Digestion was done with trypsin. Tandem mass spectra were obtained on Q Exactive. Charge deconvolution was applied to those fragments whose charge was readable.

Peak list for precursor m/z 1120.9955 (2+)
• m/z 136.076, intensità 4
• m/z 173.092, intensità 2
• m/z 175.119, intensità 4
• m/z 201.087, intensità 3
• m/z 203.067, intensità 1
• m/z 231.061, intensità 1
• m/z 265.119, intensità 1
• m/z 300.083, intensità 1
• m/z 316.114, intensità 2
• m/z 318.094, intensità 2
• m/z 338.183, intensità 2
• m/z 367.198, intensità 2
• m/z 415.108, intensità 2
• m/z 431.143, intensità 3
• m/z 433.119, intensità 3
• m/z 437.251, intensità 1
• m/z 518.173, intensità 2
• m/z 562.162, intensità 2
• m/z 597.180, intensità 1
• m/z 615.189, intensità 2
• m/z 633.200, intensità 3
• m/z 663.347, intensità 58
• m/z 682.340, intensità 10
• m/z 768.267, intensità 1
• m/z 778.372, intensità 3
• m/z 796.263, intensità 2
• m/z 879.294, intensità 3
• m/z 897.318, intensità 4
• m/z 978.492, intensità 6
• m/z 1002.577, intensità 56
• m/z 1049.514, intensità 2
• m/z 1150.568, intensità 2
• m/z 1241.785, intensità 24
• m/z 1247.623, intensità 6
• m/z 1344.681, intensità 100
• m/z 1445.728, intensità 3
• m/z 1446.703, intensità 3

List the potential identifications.
AEDDSDYTPPTASLDPEVYR, confident, 99%

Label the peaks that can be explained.
* 175.119 = y1
* 338.183 = y2
* 437.251 = y3
* 663.347 = y5
* 778.372 = y6
* 978.492 = y8
* 1150.568 = y10
* 1247.623 = y11
* 1344.681 = y12
* 1445.728 = y13
* 201.087 = b2
* 316.114 = b3
* 431.143 = b4
* 518.173 = b5
* 633.200 = b6
* 796.263 = b7
* 897.318 = b8
* 615.189 = b6-18
* 879.294 = b8-18
* 173.092 = a2
* 768.267 = a7
* 203.067 = internal-DS
* 231.061 = internal-DD
* 265.119 = internal-YT
* 300.083 = internal-DDS-18
* 318.094 = internal-DDS
* 367.198 = internal-PPTA
* 433.119 = internal-DDSD
* 136.076 = Imm-Y

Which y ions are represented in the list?
y1, y2, y3, y5, y6, y8, y10, y11, y12 and y13.